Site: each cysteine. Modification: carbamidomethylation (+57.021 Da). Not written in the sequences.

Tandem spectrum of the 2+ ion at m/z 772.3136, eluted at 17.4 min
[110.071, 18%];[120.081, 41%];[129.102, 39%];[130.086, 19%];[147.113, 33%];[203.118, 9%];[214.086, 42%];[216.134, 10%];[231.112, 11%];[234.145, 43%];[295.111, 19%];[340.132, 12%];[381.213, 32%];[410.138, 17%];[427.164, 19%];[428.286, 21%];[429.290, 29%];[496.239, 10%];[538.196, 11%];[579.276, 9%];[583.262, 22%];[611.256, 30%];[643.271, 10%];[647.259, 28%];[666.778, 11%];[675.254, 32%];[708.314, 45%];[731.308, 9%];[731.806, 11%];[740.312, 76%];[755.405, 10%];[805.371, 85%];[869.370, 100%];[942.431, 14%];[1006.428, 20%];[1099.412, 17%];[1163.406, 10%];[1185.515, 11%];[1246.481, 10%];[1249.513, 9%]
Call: FM[Oxidation]DQHPEM[Oxidation]DFSK
Certainty: 99%
Modifications: oxidation on M2 and oxidation on M8 | Error: +0.5 ppm | Bonds covered: 9 of 11 | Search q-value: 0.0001 | From protein: Nuclear migration protein nudC (NUDC, Q9Y266) | Residues: 316-327 | Neutral mass: 1542.613 Da
Explained peaks:
- 110.07: immonium H
- 120.08: immonium F
- 129.10: y(1)-H2O
- 130.09: y(1)-NH3
- 147.11: y(1)
- 216.13: y(2)-H2O
- 231.11: b(2)-CH4SO
- 234.15: y(2)
- 295.11: b(2)
- 381.21: y(3)
- 410.14: b(3)
- 496.24: y(4)
- 538.20: b(4)
- 579.28: y(5)-CH4SO
- 611.26: b(5)-CH4SO
- 643.27: y(5)
- 647.26: a(5)
- 675.25: b(5)
- 708.31: y(6)-CH4SO
- 740.31: prec-CH4SO++
- 805.37: y(7)-CH4SO
- 869.37: y(7)
- 942.43: y(8)-CH4SO
- 1006.43: y(8)
- 1099.41: b(9)-CH4SO
- 1163.41: b(9)
- 1185.52: y(10)-CH4SO
- 1246.48: b(10)-CH4SO
- 1249.51: y(10)

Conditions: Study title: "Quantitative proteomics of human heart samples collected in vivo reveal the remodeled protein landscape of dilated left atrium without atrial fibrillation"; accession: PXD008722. In terms of species, the sample is from Homo sapiens. Sample conditions: material: right atrium biopsy; clinical group: mitral valve regurgitation; fraction: 8. Proteins were cut into peptides with trypsin. Spectra from Q Exactive, fragmentation method HCD.